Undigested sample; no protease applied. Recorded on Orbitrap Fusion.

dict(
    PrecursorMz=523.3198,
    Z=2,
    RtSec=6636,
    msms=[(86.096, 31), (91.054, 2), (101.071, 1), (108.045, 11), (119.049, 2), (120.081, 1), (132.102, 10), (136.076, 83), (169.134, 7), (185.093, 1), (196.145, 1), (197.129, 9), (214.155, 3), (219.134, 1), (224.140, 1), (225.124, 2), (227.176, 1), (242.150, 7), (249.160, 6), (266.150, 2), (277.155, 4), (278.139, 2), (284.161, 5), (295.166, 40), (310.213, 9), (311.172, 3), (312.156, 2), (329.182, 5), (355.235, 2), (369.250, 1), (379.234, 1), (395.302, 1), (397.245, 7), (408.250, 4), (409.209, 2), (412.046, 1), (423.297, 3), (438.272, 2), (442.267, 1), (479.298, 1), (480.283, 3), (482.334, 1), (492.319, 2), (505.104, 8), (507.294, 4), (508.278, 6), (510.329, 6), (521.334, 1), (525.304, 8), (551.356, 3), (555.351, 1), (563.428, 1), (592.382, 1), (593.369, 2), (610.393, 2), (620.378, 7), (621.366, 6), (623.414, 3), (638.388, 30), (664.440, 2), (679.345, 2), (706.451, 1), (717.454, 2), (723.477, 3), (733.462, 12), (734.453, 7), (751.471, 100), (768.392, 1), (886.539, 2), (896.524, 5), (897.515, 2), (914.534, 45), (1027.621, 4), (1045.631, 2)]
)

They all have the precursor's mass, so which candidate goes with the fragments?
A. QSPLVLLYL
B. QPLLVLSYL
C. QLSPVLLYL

C; QLSPVLLYL. For the b and y ions, the match counts are 8 for A, 6 for B and 11 for C.

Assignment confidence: near certain
Matched peaks:
mz,ion
132.10,y1
295.17,y2
408.25,y3
521.33,y4
717.45,y6
242.15,b2
329.18,b3
525.30,b5
638.39,b6
751.47,b7
914.53,b8
277.16,y2-H2O
224.14,b2-H2O
225.12,b2-NH3
311.17,b3-H2O
312.16,b3-NH3
409.21,b4-NH3
507.29,b5-H2O
508.28,b5-NH3
620.38,b6-H2O
621.37,b6-NH3
733.46,b7-H2O
734.45,b7-NH3
896.52,b8-H2O
897.52,b8-NH3
101.07,a1
214.16,a2
610.39,a6
723.48,a7
886.54,a8
1045.63,prec
169.13,int PV-CO
185.09,int SP
197.13,int PV
227.18,int LL
266.15,int SPV-H2O
284.16,int SPV
310.21,int PVL
397.25,int LSPV
423.30,int PVLL
86.10,imm L/I
136.08,imm Y